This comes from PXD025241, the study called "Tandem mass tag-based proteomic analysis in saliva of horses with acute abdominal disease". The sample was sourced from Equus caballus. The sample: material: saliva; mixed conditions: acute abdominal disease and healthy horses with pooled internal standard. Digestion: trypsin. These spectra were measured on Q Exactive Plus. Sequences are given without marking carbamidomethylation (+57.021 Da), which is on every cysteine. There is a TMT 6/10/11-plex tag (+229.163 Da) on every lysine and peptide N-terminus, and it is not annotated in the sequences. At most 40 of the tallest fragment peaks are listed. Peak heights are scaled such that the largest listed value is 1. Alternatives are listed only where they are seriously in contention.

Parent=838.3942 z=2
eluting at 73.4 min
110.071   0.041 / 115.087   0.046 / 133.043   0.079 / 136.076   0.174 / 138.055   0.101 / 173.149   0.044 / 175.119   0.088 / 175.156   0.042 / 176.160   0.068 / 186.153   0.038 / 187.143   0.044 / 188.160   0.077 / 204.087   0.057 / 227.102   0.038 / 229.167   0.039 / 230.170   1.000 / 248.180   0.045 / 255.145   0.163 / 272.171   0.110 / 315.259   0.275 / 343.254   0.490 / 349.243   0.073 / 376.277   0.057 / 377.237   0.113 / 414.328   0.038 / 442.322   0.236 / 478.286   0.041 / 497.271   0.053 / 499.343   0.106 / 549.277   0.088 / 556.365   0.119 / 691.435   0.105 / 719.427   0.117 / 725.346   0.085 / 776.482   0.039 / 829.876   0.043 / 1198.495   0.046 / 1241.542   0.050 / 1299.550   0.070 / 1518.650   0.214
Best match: FTSCLCENYPR - 99%
Mods: only the fixed ones
Formula: C69[13C]4H111N18[15N]O22S2
Matched intensity: 47%
Cleavages seen: 7 of 10
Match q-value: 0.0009
Source protein: Prolactin-inducible protein homolog (PIP, F6V6R7)
Protein positions: 86-96
Protein's organism: Equus caballus
Observed mass: 1674.774 Da
Labelled peaks:
* 133.043 = C(cam) immonium
* 136.076 = Y immonium
* 175.119 = y1
* 230.170 = tag ion
* 255.145 = y2-NH3
* 272.171 = y2
* 349.243 = a1
* 377.237 = b1
* 478.286 = b2
* 549.277 = y4
* 725.346 = b4
* 829.876 = precursor-NH3++
* 1198.495 = y9
* 1241.542 = b8
* 1299.550 = y10